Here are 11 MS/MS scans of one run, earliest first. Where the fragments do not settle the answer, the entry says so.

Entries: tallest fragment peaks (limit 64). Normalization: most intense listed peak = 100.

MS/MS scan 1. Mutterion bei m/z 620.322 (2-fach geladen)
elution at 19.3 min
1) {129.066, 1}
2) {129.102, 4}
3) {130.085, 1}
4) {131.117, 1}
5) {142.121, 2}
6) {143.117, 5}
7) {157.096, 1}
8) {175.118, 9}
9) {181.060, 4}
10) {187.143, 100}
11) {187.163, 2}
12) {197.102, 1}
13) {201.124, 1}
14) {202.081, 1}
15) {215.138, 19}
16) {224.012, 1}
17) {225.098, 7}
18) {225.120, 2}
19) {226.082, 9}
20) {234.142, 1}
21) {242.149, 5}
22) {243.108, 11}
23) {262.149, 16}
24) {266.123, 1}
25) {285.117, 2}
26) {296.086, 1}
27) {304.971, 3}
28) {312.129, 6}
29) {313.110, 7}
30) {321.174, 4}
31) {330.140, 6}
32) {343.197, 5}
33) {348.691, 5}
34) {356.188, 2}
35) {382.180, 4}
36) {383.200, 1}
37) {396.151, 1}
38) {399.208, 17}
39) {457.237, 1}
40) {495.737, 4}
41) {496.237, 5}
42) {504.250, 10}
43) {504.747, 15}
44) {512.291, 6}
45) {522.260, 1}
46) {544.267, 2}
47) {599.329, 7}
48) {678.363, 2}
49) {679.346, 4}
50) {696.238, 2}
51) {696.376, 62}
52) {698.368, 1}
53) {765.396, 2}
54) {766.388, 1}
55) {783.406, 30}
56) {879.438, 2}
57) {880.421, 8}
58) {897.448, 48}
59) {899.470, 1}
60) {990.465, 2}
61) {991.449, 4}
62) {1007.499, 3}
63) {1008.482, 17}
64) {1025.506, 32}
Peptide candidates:
- TLQNSPSLHSR (almost certain, 99%)
Order not shown by the fragments: T1-L2, P6-S7
Peak labels: {"175.12": "y1", "262.15": "y2", "399.21": "y3", "512.29": "y4", "696.38": "y6", "348.69": "y6++", "783.41": "y7", "897.45": "y8", "1025.51": "y9", "215.14": "b2", "343.20": "b3", "457.24": "b4", "544.27": "b5", "382.18": "y3-NH3", "678.36": "y6-H2O", "679.35": "y6-NH3", "765.40": "y7-H2O", "383.20": "y7-H2O++", "879.44": "y8-H2O", "880.42": "y8-NH3", "1007.50": "y9-H2O", "1008.48": "y9-NH3", "504.25": "y9-H2O++", "504.75": "y9-NH3++", "187.14": "a2", "197.10": "int(HS-CO)", "201.12": "int(SL)", "202.08": "int(NS)", "225.10": "int(HS)", "242.15": "int(LQ)", "243.11": "int(QN)", "312.13": "int(QNS-H2O)", "330.14": "int(QNS)", "356.19": "int(LQN)", "522.26": "int(PSLHS)"}

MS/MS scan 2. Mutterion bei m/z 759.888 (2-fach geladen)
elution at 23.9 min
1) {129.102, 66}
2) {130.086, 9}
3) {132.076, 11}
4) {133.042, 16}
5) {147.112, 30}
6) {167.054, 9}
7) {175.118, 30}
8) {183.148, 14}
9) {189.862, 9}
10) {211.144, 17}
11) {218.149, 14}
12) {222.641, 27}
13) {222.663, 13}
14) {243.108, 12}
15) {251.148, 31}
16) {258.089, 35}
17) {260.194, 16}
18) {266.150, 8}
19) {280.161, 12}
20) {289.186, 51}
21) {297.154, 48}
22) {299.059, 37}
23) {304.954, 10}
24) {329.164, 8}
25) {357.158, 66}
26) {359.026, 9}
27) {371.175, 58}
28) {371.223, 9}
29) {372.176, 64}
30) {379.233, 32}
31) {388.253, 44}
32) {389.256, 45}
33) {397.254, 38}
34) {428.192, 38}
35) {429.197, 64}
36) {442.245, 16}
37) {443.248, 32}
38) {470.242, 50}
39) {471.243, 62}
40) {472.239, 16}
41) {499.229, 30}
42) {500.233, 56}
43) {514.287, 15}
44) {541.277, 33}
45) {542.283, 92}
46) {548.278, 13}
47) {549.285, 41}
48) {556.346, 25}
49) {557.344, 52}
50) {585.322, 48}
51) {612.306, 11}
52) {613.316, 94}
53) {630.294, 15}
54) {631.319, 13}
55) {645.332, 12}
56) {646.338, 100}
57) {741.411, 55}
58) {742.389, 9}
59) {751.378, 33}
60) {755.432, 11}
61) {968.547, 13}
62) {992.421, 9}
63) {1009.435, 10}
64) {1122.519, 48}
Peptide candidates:
- NQGNHNVSSAIHLK (highly likely, 90%)
Order not shown by the fragments: N1-Q2, G3-H5, N6-V7, S8-A10
Peak labels: {"147.11": "y1", "260.19": "y2", "397.25": "y3", "755.43": "y7", "968.55": "y9", "243.11": "b2", "1009.44": "b10", "1122.52": "b11", "630.29": "b12++", "129.10": "y1-H2O", "130.09": "y1-NH3", "992.42": "b10-NH3", "751.38": "precursor-NH3++"}

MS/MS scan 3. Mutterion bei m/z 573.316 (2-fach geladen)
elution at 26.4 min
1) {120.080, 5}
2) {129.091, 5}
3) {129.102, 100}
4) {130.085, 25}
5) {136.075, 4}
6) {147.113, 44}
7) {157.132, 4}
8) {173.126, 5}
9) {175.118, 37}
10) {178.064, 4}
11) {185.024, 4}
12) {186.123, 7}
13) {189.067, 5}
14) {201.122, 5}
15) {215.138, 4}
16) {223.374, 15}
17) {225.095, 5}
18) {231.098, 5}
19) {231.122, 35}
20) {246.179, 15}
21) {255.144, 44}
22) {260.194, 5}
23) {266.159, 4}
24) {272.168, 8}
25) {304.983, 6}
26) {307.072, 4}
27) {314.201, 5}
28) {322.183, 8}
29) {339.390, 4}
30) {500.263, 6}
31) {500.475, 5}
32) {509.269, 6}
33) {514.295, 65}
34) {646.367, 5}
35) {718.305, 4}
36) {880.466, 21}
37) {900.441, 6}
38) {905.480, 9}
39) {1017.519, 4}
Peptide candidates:
- KHSFGLTEVK (almost certain, 99%)
Order not shown by the fragments: S3-F4, G5-E8
Peak labels: {"147.11": "y1", "246.18": "y2", "646.37": "y6", "880.47": "y8", "1017.52": "y9", "509.27": "y9++", "266.16": "b2", "500.26": "b4", "900.44": "b8", "129.10": "y1-H2O", "130.09": "y1-NH3", "120.08": "immonium F"}

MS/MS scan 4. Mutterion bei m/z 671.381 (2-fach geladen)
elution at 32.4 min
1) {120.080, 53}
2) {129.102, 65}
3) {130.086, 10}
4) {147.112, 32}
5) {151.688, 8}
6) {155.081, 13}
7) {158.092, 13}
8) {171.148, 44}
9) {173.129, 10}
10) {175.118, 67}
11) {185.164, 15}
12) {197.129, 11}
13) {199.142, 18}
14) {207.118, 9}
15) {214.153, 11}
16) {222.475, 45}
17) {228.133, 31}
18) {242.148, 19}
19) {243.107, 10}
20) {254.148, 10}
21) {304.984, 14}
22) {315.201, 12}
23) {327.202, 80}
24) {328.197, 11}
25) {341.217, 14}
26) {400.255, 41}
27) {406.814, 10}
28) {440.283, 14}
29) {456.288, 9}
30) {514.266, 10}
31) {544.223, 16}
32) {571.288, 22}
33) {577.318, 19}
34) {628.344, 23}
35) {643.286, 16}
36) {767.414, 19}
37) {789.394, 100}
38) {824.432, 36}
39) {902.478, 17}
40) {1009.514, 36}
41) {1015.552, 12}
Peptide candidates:
- VVQLLPDGHHVK (almost certain, 99%)
Order not shown by the fragments: P6-D7, G8-V11
Peak labels: {"147.11": "y1", "577.32": "y5", "789.39": "y7", "902.48": "y8", "1015.55": "y9", "199.14": "b2", "327.20": "b3", "440.28": "b4", "129.10": "y1-H2O", "130.09": "y1-NH3", "171.15": "a2", "341.22": "int(VQL)", "544.22": "int(PDGHH)", "643.29": "int(PDGHHV)"}

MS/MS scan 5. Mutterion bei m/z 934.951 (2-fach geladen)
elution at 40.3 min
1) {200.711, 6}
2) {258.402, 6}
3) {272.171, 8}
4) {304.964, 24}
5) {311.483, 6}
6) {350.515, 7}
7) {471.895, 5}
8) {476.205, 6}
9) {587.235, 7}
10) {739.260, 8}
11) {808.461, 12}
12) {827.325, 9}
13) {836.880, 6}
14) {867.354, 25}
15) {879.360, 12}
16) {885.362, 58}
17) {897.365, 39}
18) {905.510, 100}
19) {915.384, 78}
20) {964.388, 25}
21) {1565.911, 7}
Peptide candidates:
- [-17.0265]-QSMGPSGQAHPPPQTLPR (about even, 60%)
Peak labels: {"272.17": "y2", "808.46": "y7", "905.51": "y8", "827.33": "b9", "964.39": "b10", "739.26": "b8-NH3"}

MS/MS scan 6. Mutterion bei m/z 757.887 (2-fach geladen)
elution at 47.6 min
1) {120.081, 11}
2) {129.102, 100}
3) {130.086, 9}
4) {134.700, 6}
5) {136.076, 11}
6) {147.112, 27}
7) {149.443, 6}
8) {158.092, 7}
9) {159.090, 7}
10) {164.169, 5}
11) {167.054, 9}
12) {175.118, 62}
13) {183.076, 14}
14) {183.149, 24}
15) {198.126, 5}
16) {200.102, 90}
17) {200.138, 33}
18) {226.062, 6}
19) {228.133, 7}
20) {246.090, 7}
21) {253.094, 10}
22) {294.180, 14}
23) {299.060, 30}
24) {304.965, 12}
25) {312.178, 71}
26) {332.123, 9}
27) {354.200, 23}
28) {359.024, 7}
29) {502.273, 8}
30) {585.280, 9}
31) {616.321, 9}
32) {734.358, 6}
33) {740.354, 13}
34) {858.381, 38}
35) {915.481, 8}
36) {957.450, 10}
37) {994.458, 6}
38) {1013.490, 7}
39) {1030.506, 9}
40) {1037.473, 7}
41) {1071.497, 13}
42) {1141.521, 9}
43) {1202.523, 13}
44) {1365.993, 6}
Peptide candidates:
- KVEQDLWNHAFK (highly likely, 90%)
Order not shown by the fragments: K1-Q4, L6-W7, H9-A10
Peak labels: {"147.11": "y1", "294.18": "y2", "502.27": "y4", "616.32": "y5", "915.48": "y7", "1030.51": "y8", "1013.49": "b8", "129.10": "y1-H2O", "130.09": "y1-NH3", "120.08": "immonium F", "159.09": "immonium W"}

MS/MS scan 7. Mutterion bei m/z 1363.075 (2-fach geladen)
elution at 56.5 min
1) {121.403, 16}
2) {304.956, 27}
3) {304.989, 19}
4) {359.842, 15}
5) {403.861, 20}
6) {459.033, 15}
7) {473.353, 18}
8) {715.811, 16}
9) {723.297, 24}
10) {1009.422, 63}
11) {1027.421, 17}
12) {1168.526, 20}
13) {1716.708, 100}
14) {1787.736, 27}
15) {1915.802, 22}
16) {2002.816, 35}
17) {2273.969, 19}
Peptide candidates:
- [+42.0106]-AQETNHSQAPMLC[+57.0215]STGC[+57.0215]GFYGNPR (about even, 60%)
Peak labels: {"1027.42": "y9", "1716.71": "y15", "1787.74": "y16", "1915.80": "y17", "2002.82": "y18", "723.30": "b6", "1009.42": "b9"}

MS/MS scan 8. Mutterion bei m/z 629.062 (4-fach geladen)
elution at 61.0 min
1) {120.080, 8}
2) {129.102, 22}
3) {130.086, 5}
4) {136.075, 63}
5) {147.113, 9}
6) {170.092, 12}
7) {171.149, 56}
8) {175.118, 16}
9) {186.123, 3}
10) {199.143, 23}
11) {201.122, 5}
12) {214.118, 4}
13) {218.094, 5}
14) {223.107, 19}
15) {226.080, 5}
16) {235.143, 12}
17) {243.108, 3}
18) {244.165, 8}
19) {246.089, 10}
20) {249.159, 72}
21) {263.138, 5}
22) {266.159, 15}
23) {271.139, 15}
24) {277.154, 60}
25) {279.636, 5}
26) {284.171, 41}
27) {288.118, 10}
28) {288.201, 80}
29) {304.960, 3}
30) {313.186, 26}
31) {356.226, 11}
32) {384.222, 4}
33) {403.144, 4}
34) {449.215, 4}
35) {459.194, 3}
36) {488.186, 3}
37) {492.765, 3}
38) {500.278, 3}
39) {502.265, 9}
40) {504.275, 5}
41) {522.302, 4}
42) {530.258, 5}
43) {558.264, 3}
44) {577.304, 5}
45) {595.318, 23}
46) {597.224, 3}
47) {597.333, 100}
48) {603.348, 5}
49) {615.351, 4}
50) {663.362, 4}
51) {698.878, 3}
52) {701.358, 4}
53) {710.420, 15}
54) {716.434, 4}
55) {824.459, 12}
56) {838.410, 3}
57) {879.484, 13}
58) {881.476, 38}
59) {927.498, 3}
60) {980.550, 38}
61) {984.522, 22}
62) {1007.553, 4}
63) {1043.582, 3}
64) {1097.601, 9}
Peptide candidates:
- VVNMNQQSDTADLLGGFKPVDHK (almost certain, 99%)
Order not shown by the fragments: M4-N5, Q6-T10, D12-L13, G16-K18, P19-D21
Peak labels: {"147.11": "y1", "284.17": "y2", "595.32": "y5", "927.50": "y8", "984.52": "y9", "492.77": "y9++", "1097.60": "y10", "663.36": "y12++", "698.88": "y13++", "199.14": "b2", "313.19": "b3", "558.26": "b5", "129.10": "y1-H2O", "130.09": "y1-NH3", "266.16": "y2-H2O", "577.30": "y5-H2O", "597.33": "y11-NH3++", "171.15": "a2", "288.12": "int(DTA)", "403.14": "int(DTAD)", "449.22": "int(PVDH)", "488.19": "int(NMNQ)", "120.08": "immonium F"}
Likely co-fragmented peptide: IYVGNLPPDIR, charge 2, m/z 628.85; its peaks: y1 175.12, b2 277.15, y2 288.20, y4 500.28, y6 710.42, y7 824.46, y8 881.48, y9 980.55

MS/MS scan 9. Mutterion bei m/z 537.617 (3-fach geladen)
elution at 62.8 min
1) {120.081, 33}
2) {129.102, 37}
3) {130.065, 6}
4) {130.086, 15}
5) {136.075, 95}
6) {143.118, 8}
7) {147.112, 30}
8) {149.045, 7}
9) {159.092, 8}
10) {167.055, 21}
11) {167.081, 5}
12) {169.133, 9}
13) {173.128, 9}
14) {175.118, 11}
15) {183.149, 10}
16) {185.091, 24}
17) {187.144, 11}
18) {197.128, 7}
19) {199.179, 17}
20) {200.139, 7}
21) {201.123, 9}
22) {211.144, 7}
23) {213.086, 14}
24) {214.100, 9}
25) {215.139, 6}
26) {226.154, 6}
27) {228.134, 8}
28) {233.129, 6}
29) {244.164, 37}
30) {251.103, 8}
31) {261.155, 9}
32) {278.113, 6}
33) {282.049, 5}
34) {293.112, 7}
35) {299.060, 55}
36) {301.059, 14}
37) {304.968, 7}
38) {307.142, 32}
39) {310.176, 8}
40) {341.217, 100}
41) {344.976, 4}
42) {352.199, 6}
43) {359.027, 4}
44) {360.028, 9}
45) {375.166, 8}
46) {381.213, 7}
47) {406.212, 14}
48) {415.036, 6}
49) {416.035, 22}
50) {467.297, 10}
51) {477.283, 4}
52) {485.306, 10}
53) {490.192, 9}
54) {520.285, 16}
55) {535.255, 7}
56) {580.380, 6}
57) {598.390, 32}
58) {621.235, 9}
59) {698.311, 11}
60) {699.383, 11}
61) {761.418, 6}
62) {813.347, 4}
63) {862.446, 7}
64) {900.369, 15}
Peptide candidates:
- KGVVTLLSDYEVC[+57.0215]K (almost certain, 99%)
Order not shown by the fragments: K1-T5
Peak labels: {"147.11": "y1", "307.14": "y2", "406.21": "y3", "535.26": "y4", "698.31": "y5", "813.35": "y6", "900.37": "y7", "485.31": "b5", "598.39": "b6", "129.10": "y1-H2O", "130.09": "y1-NH3", "467.30": "b5-H2O", "580.38": "b6-H2O", "136.08": "immonium Y"}

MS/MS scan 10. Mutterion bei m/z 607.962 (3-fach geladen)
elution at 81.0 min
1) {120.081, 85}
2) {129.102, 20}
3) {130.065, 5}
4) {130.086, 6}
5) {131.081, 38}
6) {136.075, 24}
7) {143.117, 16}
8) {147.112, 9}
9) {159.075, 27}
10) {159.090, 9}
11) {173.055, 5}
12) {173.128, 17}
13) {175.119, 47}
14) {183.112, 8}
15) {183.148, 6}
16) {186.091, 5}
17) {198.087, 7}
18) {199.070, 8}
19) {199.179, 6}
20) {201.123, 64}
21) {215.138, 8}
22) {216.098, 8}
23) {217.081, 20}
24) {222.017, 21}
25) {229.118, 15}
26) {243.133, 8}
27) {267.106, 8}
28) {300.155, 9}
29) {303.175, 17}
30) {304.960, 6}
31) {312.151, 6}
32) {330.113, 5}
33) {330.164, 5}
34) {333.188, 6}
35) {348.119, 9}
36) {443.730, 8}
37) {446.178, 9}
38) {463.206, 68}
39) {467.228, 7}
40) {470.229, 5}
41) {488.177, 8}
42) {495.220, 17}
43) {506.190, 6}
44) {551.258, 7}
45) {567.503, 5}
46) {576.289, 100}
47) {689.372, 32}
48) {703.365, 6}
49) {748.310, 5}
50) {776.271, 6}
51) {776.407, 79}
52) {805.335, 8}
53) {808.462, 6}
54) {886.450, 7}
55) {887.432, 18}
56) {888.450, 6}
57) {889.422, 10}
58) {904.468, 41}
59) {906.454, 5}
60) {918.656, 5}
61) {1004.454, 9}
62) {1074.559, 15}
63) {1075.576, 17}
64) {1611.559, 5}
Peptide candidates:
- SAMSEIEGIQSLIC[+57.0215]QR (almost certain, 99%)
Order not shown by the fragments: S1-A2, M3-E5, I6-E7
Peak labels: {"175.12": "y1", "303.18": "y2", "463.21": "y3", "576.29": "y4", "689.37": "y5", "776.41": "y6", "904.47": "y7", "1074.56": "y9", "159.08": "b2", "506.19": "b5", "748.31": "b7", "805.34": "b8", "446.18": "y3-NH3", "886.45": "y7-H2O", "887.43": "y7-NH3", "443.73": "y7-H2O++", "488.18": "b5-H2O", "131.08": "a2", "173.13": "int(SL-CO)", "183.11": "int(SL-H2O)", "198.09": "int(QS-H2O)", "199.07": "int(SE-H2O)", "201.12": "int(SL)", "215.14": "int(EI-CO)", "216.10": "int(QS)", "217.08": "int(SE)", "243.13": "int(EI)", "300.16": "int(IEG)", "312.15": "int(SEI-H2O)", "330.16": "int(SEI)", "348.12": "int(MSE)"}

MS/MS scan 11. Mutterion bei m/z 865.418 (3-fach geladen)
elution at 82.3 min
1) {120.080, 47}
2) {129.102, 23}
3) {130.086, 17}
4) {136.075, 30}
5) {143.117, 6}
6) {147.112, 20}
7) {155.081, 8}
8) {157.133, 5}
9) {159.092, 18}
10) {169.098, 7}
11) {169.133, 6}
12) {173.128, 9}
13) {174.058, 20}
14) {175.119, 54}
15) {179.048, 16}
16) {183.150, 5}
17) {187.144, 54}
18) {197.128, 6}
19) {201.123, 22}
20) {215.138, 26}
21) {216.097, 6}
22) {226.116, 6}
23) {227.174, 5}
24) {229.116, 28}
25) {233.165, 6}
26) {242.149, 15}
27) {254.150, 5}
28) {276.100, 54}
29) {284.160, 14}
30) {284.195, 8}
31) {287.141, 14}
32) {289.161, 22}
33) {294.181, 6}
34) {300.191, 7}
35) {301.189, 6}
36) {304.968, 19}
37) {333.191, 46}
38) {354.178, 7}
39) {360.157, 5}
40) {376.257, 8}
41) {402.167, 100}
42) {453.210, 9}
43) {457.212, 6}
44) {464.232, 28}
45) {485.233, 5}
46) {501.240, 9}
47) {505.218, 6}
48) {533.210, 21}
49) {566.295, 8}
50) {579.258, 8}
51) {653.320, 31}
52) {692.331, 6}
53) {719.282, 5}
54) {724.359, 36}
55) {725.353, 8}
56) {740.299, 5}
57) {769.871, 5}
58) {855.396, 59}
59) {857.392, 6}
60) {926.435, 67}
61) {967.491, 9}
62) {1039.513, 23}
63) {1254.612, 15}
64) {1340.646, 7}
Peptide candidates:
- TLSVGPGHEFDSLGSALAMASLYDR (highly likely, 90%)
Order not shown by the fragments: T1-L2, S3-L13, G14-A16, Y23-D24
Peak labels: {"175.12": "y1", "453.21": "y3", "566.30": "y4", "653.32": "y5", "724.36": "y6", "855.40": "y7", "926.44": "y8", "1039.51": "y9", "1254.61": "y12", "215.14": "b2", "1340.65": "b13", "197.13": "b2-H2O", "284.16": "b3-H2O", "187.14": "a2", "155.08": "int(GP)", "173.13": "int(LS-CO)", "201.12": "int(LS)", "216.10": "int(GSA)", "254.15": "int(VGP)", "300.19": "int(LSV)", "120.08": "immonium F", "136.08": "immonium Y"}

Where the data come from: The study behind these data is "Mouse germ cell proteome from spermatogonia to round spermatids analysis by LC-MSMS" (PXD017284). Organism(s): Mus musculus. enzyme=trypsin. Mass spectrometer: Q Exactive HF. Fragmentation method: HCD.